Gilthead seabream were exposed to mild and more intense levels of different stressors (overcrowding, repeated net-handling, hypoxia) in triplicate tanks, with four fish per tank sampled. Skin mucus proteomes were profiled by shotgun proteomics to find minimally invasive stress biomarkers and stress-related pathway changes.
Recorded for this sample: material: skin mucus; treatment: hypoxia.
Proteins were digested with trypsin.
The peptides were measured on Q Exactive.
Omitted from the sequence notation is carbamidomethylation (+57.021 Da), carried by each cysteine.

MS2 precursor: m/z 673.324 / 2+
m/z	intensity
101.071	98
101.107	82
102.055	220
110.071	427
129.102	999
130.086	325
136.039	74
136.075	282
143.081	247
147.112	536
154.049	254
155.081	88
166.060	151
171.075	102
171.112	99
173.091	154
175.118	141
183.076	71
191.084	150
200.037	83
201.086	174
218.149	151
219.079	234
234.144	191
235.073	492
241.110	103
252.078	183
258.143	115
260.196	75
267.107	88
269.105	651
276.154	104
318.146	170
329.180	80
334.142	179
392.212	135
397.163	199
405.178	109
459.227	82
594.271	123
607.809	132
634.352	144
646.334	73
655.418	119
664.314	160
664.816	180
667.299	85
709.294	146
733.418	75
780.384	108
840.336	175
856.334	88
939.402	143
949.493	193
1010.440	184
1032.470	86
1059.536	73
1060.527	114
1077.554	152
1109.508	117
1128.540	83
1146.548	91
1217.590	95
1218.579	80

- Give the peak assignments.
  y1+ +K 147.112, y2+ +E 276.154, y5+ +NNY 667.299, y6+ +L 780.384, y7++ +H 459.227, y8+ +D 1032.470, b2+ +EA 201.086, y1-H2O+ 129.102, y1-NH3+ 130.086, y2-H2O+ 258.143, b2-H2O+ 183.076, a1+ 102.055, a2+ 173.091, prec-H2O++ 664.314, imm K 101.107, imm H 110.071, imm Y 136.075, prec-H2O++ isotope 664.816

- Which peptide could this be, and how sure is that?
  EALDHLNNYEK
Posterior probability: 0.99
Another precursor seems to contribute: SM[Oxidation]VAVMDSDSTGK (2+, m/z 672.29): b2+ 235.073, b3+ 334.142, y4+ 392.212, b4+ 405.178, y6+ 594.271, y7+ 709.294, y8+ 840.336, y9+ 939.402, y10+ 1010.440, y11+ 1109.508